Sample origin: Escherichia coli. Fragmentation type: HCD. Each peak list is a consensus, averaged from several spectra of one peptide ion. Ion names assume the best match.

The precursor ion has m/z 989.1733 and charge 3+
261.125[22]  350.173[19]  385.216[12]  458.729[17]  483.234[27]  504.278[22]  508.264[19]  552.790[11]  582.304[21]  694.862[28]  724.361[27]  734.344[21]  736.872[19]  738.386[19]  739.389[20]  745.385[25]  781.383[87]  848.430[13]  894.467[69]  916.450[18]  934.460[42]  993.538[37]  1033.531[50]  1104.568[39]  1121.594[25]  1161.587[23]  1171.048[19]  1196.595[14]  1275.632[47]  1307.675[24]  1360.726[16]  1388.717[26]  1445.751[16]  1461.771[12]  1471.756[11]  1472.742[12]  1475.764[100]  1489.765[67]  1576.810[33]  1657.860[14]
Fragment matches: 385.216 b3; 458.729 b8-H2O 2+; 483.234 internal-PAWQ; 504.278 y4; 508.264 b9-H2O 2+; 552.790 b10 2+; 582.304 internal-PAWQV; 724.361 y6; 734.344 b6; 736.872 b14-H2O 2+; 738.386 y13 2+; 781.383 y7; 894.467 y8; 916.450 b8-H2O; 934.460 b8; 993.538 y9; 1033.531 b9; 1104.568 b10; 1121.594 y10; 1161.587 b11; 1307.675 y11; 1472.742 b14-H2O; 1475.764 y13; 1576.810 y14
Likeliest peptide: RVEGYEISVAGN(deam)ITPAWQVIGGYTQQK
Estimated confidence: 0.95
Modifications: deamidation on N12 | Matched intensity: 68% | Backbone bonds with an ion: 15 of 26 | From protein: Catecholate siderophore receptor Fiu (fiu, P75780) | Location: 612-638 | Organism: Escherichia coli